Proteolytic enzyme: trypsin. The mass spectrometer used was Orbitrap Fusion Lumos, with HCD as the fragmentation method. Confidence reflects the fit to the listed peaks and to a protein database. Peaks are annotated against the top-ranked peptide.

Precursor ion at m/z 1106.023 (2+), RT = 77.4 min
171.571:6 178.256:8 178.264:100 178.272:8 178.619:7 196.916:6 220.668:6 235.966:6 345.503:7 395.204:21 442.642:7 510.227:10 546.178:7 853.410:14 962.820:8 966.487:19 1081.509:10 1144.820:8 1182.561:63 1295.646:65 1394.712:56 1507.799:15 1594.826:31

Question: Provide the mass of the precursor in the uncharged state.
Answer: Neutral mass = 2 × (m/z − 1.00728) = 2210.031 Da.

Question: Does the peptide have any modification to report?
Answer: No, none to report.

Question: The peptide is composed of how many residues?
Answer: The peptide is 21 residues long.

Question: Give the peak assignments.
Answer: 395.20 (y3), 510.23 (y4), 853.41 (y7), 966.49 (y8), 1081.51 (y9), 1182.56 (y10), 1295.65 (y11), 1394.71 (y12), 1507.80 (y13), 1594.83 (y14), 546.18 (b6)

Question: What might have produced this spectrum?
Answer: GGSDNDASLVITDLTLEDYGR
Assignment confidence: high, 99%